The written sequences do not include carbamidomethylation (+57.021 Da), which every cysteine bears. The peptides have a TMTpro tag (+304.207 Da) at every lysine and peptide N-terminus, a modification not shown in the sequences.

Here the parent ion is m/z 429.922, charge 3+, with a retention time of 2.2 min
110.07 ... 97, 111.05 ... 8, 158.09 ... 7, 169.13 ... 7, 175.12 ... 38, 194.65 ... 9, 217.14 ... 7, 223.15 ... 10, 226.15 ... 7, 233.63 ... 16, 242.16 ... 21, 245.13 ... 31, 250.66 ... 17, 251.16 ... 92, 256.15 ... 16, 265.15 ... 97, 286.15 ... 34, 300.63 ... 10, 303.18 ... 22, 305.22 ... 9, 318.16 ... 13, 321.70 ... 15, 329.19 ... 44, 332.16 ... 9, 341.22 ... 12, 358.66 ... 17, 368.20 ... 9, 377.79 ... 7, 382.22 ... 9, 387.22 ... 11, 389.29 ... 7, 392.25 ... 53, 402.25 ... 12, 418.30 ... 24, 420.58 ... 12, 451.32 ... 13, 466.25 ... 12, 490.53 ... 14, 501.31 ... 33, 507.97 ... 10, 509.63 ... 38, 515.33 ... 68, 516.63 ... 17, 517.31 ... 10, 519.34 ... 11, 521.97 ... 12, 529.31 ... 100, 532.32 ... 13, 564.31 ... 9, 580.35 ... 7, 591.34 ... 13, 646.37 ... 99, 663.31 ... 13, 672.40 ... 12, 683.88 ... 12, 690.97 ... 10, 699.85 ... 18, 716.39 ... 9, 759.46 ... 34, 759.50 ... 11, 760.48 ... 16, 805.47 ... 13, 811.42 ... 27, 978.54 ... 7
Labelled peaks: 175.12 [y_1], 303.18 [y_2], 402.25 [y_3], 515.33 [y_4], 646.37 [y_5], 759.46 [y_6], 392.25 [b_1], 529.31 [b_2], 265.15 [b_2 2+], 321.70 [b_3 2+], 387.22 [b_4 2+], 158.09 [y_1-NH3], 286.15 [y_2-NH3], 256.15 [b_2-H2O 2+], 501.31 [a_2], 217.14 [IM-CO internal], 245.13 [IM internal], 341.22 [LVQ internal], 110.07 [Imm-H], 305.22 [whole tag]
Top hit: SHIMLVQR
Assignment confidence: almost certain, 99%
Elemental formula: C50[13C]7H99N15[15N]2O14S | Monoisotopic mass: 1286.7454 Da | Share of listed intensity explained: 54% | Bond coverage: 7 of 7 | Source protein: N-terminal EF-hand calcium-binding protein 1 (NECAB1, Q8N987) | Order not shown by the fragments: none

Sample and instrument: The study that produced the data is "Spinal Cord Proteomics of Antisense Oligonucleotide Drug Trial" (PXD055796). Organism of origin: Homo sapiens. The sample: run type: fraction series; material: spinal cord tissue; extract: high-pH reversed-phase peptide fraction; fraction: 06. Digestion was done with trypsin. Precursors were fragmented using HCD; instrument: Orbitrap Astral.